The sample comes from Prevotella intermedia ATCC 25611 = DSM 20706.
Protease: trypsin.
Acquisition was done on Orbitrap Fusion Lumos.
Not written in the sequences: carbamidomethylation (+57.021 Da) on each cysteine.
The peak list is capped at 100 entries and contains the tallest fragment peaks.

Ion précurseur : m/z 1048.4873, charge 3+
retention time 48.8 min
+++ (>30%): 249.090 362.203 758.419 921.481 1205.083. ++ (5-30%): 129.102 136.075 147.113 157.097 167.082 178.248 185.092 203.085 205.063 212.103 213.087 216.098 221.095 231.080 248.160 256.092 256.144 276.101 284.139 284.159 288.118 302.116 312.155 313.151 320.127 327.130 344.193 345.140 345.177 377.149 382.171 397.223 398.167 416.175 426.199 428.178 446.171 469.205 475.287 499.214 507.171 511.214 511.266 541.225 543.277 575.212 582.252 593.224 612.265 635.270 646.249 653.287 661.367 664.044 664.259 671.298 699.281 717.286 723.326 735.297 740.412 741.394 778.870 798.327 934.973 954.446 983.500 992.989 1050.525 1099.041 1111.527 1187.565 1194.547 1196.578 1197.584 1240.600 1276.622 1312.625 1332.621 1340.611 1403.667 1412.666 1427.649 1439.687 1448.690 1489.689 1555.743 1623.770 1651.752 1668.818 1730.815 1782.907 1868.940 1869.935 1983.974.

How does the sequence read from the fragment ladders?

Precursor (3+) at m/z 1048.4873: neutral mass 3142.440 Da.

y-ion series, C-terminus onward, starting at 19.018 (water plus a proton):
y1 147.113: +128.095 = K
y2 248.160: +101.047 = T
y3 362.203: +114.043 = N
y4 475.287: +113.084 = L/I
y5 661.367: +186.080 = W
y6 758.419: +97.052 = P
y7 921.481: +163.062 = Y
y8 1050.525: +129.044 = E
y9 1197.584: +147.059 = F
y10 1312.625: +115.041 = D
y11 1427.649: +115.024 = D
y12 1555.743: +128.094 = K
y13 1668.818: +113.075 = L/I
y15 1868.940: +200.122 = tentatively L/I + S, or T + V, order unknown
y16 1983.974: +115.034 = maybe D
Taking the last y ion from MH+ leaves 1159.47 = a gap of unknown composition

Here is the b series, read from the N-terminus and starting from a proton (1.007):
b2 249.090: +248.083 = tentatively M(+15.99) + T, order unknown
b3 320.127: +71.037 = A
b4 377.149: +57.022 = G
b6 593.224: +216.075 = tentatively D + T, or E + S, order unknown
b7 664.259: +71.035 = A
b8 735.297: +71.038 = A

Between the cleavages of b 735.297 and y 1983.974, by the precursor mass: 425.18 = a gap of unknown composition

Reading, N- to C-terminus: {248.083}AG{216.075}AA{425.18}{115.034}{200.122}LKDDFEYPWLNTK (unresolved stretches are given as masses). Leu and Ile weigh the same, so both are written L.

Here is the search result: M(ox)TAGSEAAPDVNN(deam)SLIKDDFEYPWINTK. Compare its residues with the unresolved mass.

- M(ox)T: calculated 248.083, observed 248.083
- SE: calculated 216.075, observed 216.075
- PDVN: calculated 425.191, observed 425.18
- N(deam): calculated 115.027, observed 115.034
- SL: calculated 200.116, observed 200.122
Whole peptide: calculated 3142.444 Da, measured 3142.440.

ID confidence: 85%
Close rivals: M(ox)TAGSEAAPDVN(deam)NSLIKDDFEYPWINTK (15%)
Peaks accounted for for the leading candidate: 129.102 (y1-H2O), 136.075 (Y immonium), 147.113 (y1), 185.092 (b2-CH4SO), 213.087 (int PD), 216.098 (int NT), 221.095 (a2), 231.080 (b2-H2O), 248.160 (y2), 249.090 (b2), 256.144 (int PW-CO), 284.139 (int PW), 288.118 (int SEA), 302.116 (b3-H2O), 312.155 (int PDV), 313.151 (b4-CH4SO), 320.127 (b3), 344.193 (y3-H2O), 345.140 (int AGSE), 345.177 (y3-NH3), 362.203 (y3), 377.149 (b4), 397.223 (int PWI), 416.175 (int VNN(deam)S), 426.199 (int PDVN), 446.171 (b5-H2O), 475.287 (y4), 507.171 (int DDFE), 511.266 (int PWIN), 541.225 (int PDVNN(deam)), 575.212 (b6-H2O), 593.224 (b6), 646.249 (b7-H2O), 661.367 (y5), 664.259 (b7), 671.298 (b8-CH4SO), 717.286 (b8-H2O), 735.297 (b8), 740.412 (y6-H2O), 741.394 (y6-NH3), 758.419 (y6), 921.481 (y7), 934.973 (y15++), 1050.525 (y8), 1099.041 (y18++), 1196.578 (y20-NH3++), 1197.584 (y9), 1205.083 (y20++), 1240.600 (y21++), 1312.625 (y10), 1403.667 (y25-H2O++), 1412.666 (y25++), 1427.649 (y11), 1439.687 (y26-NH3++), 1555.743 (y12), 1668.818 (y13), 1868.940 (y15), 1869.935 (y15 iso1), 1983.974 (y16)